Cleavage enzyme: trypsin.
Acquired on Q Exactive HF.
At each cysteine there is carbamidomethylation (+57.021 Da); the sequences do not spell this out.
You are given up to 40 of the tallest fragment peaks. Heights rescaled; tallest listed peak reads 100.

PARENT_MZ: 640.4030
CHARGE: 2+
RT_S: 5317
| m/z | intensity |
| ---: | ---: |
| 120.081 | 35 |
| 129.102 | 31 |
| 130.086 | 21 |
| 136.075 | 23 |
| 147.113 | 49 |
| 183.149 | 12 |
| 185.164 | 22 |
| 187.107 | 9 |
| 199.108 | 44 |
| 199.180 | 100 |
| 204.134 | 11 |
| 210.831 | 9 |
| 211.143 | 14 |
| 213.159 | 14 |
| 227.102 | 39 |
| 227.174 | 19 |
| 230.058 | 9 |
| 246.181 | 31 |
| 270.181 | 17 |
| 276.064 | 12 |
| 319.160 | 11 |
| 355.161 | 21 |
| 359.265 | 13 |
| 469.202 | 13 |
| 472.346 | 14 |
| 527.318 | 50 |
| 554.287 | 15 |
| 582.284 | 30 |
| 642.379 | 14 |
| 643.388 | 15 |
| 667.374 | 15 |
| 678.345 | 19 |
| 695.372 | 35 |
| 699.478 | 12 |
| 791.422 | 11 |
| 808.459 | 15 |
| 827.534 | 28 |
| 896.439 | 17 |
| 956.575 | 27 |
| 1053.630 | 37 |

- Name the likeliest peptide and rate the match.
  1) IIPEQNLLIVK (confident)

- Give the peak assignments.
  129.10,y1-H2O
130.09,y1-NH3
147.11,y1
183.15,internal IP-CO
185.16,internal IV-CO
199.11,internal PE-CO
199.18,a2
211.14,internal IP
213.16,internal IV
227.10,internal PE
227.17,b2
246.18,y2
355.16,internal PEQ
359.27,y3
469.20,internal PEQN
472.35,y4
527.32,y9++
582.28,internal PEQNL
667.37,a6
678.35,b6-NH3
695.37,b6
699.48,y6
791.42,b7-NH3
808.46,b7
827.53,y7
956.58,y8
1053.63,y9

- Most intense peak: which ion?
  That peak, m/z 199.180, is a2: the first 2 residues (II), charge 1+, minus CO.